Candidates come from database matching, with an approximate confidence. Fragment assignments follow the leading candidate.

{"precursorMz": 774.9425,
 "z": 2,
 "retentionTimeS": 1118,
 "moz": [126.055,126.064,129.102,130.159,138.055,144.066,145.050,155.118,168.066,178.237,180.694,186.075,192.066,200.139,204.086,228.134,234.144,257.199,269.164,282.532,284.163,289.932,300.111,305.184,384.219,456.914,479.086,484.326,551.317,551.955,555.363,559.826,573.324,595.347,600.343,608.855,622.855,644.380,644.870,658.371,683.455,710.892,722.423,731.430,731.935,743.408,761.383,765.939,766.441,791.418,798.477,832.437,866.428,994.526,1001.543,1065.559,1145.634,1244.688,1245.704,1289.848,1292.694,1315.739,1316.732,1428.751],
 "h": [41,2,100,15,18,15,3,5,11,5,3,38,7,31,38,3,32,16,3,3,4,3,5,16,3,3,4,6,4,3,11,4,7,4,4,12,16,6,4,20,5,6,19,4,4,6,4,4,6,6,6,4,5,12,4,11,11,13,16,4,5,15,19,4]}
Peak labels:
ion	m/z
y2+	234.144
b2+	257.199
y3+	305.184
b4+	484.326
y5+	551.317
b5+	555.363
b10++	573.324
b11++	622.855
b12++	658.371
b6+	683.455
y13++	710.892
b13++	722.423
prec-H2O++	765.939
prec-NH3++	766.441
y8+	866.428
y9+	994.526
y10+	1065.559
b10+	1145.634
b11+	1244.688
y12+	1292.694
b12+	1315.739
b12+ isotope	1316.732
Likeliest peptide: KKNIAKGEEFVAKS (firm)
Formula: C69H117N19O21 | Error: +2.1 ppm | Matched intensity: 36% | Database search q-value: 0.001 | From protein: Malate dehydrogenase, mitochondrial (LOC103509286, A0A3Q0IXQ7) | Organism: Diaphorina citri | Order not shown by the fragments: N3-I4, G7-E9

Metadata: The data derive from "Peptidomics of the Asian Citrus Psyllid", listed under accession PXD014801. Taxon: Diaphorina citri. No protease digestion was performed before the peptides were measured. The instrument was Orbitrap Fusion Lumos.